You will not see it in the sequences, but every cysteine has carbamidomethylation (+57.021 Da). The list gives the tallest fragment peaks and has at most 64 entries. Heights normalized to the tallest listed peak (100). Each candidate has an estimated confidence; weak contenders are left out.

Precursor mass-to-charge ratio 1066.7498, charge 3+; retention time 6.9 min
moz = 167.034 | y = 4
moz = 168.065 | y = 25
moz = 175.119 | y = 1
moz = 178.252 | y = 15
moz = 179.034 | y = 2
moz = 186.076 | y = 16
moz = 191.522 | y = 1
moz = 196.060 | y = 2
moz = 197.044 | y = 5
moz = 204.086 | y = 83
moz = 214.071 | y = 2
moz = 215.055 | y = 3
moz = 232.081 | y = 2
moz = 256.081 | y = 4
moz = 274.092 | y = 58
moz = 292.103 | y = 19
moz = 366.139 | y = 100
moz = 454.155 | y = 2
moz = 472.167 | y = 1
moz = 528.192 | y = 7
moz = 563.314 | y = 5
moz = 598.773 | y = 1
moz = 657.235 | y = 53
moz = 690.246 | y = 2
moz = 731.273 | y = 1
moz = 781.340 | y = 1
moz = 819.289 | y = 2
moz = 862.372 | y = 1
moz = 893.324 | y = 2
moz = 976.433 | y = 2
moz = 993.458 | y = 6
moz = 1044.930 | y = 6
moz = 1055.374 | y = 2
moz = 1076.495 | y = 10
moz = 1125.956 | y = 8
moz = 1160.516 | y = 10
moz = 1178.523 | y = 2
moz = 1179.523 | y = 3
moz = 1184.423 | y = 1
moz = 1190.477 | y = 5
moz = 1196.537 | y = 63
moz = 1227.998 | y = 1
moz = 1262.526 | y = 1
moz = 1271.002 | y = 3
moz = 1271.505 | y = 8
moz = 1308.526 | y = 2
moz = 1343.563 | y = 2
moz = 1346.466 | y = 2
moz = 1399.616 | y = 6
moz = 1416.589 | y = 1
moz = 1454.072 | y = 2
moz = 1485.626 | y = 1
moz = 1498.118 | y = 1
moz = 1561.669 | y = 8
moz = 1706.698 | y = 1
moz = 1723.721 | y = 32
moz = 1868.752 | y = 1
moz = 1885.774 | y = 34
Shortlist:
1) N[Glycan:HexNAc4Hex5NeuAc2]NSDISSTR | fairly confident, 90%
PTMs: an N-glycan of composition HexNAc4Hex5NeuAc2 on N1; Formula: C121H200N20O79; Precursor error: +0.9 ppm; Bonds covered: 2 of 8; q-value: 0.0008; From protein: Immunoglobulin heavy constant mu (IGHM, P01871); Stretches of unproven order: N1-D4, I5-T8
Peak identities:
moz = 167.034 | y = 4 | annotation = ?
moz = 168.065 | y = 25 | annotation = HexNAc-2H2O oxonium
moz = 175.119 | y = 1 | annotation = y1
moz = 178.252 | y = 15 | annotation = ?
moz = 179.034 | y = 2 | annotation = ?
moz = 186.076 | y = 16 | annotation = HexNAc-H2O oxonium
moz = 191.522 | y = 1 | annotation = ?
moz = 196.060 | y = 2 | annotation = ?
moz = 197.044 | y = 5 | annotation = ?
moz = 204.086 | y = 83 | annotation = HexNAc oxonium
moz = 214.071 | y = 2 | annotation = ?
moz = 215.055 | y = 3 | annotation = ?
moz = 232.081 | y = 2 | annotation = ?
moz = 256.081 | y = 4 | annotation = ?
moz = 274.092 | y = 58 | annotation = NeuAc-H2O oxonium
moz = 292.103 | y = 19 | annotation = NeuAc oxonium
moz = 366.139 | y = 100 | annotation = HexHexNAc oxonium
moz = 454.155 | y = 2 | annotation = ?
moz = 472.167 | y = 1 | annotation = ?
moz = 528.192 | y = 7 | annotation = Hex2HexNAc oxonium
moz = 563.314 | y = 5 | annotation = y5
moz = 598.773 | y = 1 | annotation = Y1^2+
moz = 657.235 | y = 53 | annotation = HexHexNAcNeuAc oxonium
moz = 690.246 | y = 2 | annotation = ?
moz = 731.273 | y = 1 | annotation = ?
moz = 781.340 | y = 1 | annotation = Y3^2+
moz = 819.289 | y = 2 | annotation = ?
moz = 862.372 | y = 1 | annotation = Y4^2+
moz = 893.324 | y = 2 | annotation = ?
moz = 976.433 | y = 2 | annotation = ?
moz = 993.458 | y = 6 | annotation = Y0
moz = 1044.930 | y = 6 | annotation = ?
moz = 1055.374 | y = 2 | annotation = ?
moz = 1076.495 | y = 10 | annotation = ?
moz = 1125.956 | y = 8 | annotation = ?
moz = 1160.516 | y = 10 | annotation = ?
moz = 1178.523 | y = 2 | annotation = ?
moz = 1179.523 | y = 3 | annotation = ?
moz = 1184.423 | y = 1 | annotation = ?
moz = 1190.477 | y = 5 | annotation = ?
moz = 1196.537 | y = 63 | annotation = Y1
moz = 1227.998 | y = 1 | annotation = ?
moz = 1262.526 | y = 1 | annotation = ?
moz = 1271.002 | y = 3 | annotation = ?
moz = 1271.505 | y = 8 | annotation = ?
moz = 1308.526 | y = 2 | annotation = ?
moz = 1343.563 | y = 2 | annotation = ?
moz = 1346.466 | y = 2 | annotation = ?
moz = 1399.616 | y = 6 | annotation = Y2
moz = 1416.589 | y = 1 | annotation = ?
moz = 1454.072 | y = 2 | annotation = ?
moz = 1485.626 | y = 1 | annotation = ?
moz = 1498.118 | y = 1 | annotation = ?
moz = 1561.669 | y = 8 | annotation = Y3
moz = 1706.698 | y = 1 | annotation = ?
moz = 1723.721 | y = 32 | annotation = Y4
moz = 1868.752 | y = 1 | annotation = ?
moz = 1885.774 | y = 34 | annotation = Y5

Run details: Taxon: Homo sapiens. Recorded for this sample: material: blood plasma IgG; clinical group: healthy control. Digestion enzyme: trypsin. Which instrument and fragmentation? Orbitrap Fusion Lumos and HCD.